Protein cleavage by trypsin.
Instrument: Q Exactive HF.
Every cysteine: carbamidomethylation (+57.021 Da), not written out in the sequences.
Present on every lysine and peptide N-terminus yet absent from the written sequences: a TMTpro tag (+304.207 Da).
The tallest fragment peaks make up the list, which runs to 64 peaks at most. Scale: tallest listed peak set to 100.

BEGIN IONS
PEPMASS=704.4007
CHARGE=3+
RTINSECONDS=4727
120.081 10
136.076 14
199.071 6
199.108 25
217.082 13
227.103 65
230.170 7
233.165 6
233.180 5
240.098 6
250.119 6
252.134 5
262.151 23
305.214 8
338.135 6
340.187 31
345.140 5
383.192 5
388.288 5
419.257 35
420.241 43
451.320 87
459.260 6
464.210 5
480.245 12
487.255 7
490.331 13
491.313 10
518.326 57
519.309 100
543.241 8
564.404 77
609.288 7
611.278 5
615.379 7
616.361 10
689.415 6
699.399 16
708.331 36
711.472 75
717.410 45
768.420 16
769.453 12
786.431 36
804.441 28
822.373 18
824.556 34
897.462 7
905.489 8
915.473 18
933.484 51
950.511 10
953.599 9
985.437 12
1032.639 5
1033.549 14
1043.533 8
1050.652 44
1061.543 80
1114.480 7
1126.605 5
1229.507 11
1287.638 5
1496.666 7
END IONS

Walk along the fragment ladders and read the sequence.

From precursor m/z 704.4007 and charge 3+, the neutral mass comes to 2110.180 Da.

The y-ion series, read from the C-terminus, with a start of 19.018 (water plus a proton):
y1 451.320: +432.302 = K(+304.21)
y2 564.404: +113.084 = L/I
y3 711.472: +147.068 = F
y4 824.556: +113.084 = L/I
y5 953.599: +129.043 = E
y6 1050.652: +97.053 = P
The gap from the last y ion to the whole peptide (MH+) is 1060.54, which corresponds to an unassigned stretch

We read the b series from the N-terminus, starting from a proton (1.007):
b1 420.241: +419.234 = D with the terminal +304.21
b2 519.309: +99.068 = V
b3 616.361: +97.052 = P
b4 717.410: +101.049 = T
b5 804.441: +87.031 = S
b6 933.484: +129.043 = E
b7 1061.543: +128.059 = Q
b9 1287.638: +226.095 = a gap, perhaps E + P

The match is the peptide DVPTSEQPELFLK. Its calculated mass is 2110.181 Da. The steps do not tell L from I, so the letters chosen there are not shown by the ladders.

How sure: 99%
What each peak is: 120.081 imm. F | 199.071 int SE-H2O | 199.108 int PT | 217.082 int SE | 227.103 int PE | 305.214 whole tag | 340.187 int PEL | 345.140 int SEQ | 420.241 b1 | 451.320 y1 | 487.255 int PELF | 491.313 a2 | 519.309 b2 | 543.241 int PTSEQ | 564.404 y2 | 616.361 b3 | 689.415 a4 | 699.399 b4-H2O | 711.472 y3 | 717.410 b4 | 786.431 b5-H2O | 804.441 b5 | 824.556 y4 | 905.489 a6 | 915.473 b6-H2O | 933.484 b6 | 953.599 y5 | 1032.639 y6-H2O | 1033.549 a7 | 1043.533 b7-H2O | 1050.652 y6 | 1061.543 b7 | 1287.638 b9
Probable second peptide in the scan: NVPPGLDEYNPFSDSR/3 at m/z 704.35, with 262.151 y2 | 464.210 y4 | 518.326 b2 | 611.278 y5 | 615.379 b3 | 708.331 y6 | 769.453 b5 | 822.373 y7 | 985.437 y8 | 1114.480 y9 | 1126.605 b8 | 1229.507 y10 | 1496.666 y13